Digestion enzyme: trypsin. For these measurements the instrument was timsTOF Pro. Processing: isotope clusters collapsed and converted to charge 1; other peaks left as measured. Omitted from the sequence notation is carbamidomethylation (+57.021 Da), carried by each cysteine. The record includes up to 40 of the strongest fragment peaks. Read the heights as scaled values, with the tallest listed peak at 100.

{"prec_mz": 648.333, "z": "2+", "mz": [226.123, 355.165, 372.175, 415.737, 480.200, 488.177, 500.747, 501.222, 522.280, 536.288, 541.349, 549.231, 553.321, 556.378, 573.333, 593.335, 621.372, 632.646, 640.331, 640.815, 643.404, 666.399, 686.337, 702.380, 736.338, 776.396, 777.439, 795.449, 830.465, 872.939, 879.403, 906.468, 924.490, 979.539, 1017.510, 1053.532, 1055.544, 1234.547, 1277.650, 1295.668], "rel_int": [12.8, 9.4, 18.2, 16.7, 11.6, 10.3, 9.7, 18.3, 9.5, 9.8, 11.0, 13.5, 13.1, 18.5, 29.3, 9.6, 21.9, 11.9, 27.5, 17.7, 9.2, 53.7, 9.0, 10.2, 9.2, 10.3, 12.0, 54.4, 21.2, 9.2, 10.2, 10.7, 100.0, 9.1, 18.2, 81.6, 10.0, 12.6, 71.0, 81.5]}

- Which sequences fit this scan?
  ELEEELQHLR, very strong

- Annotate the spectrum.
  b3 at 372.175; b4 at 501.222; y4-NH3 at 536.288; y4 at 553.321; y5 at 666.399; y6-H2O at 777.439; y6 at 795.449; y7 at 924.490; y8 at 1053.532; prec at 1295.668

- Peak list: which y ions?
  y4, y5, y6, y7 and y8.

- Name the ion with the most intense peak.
  The annotation at m/z 924.490 is y7, which stands for the last 7 residues (EELQHLR), charge 1+.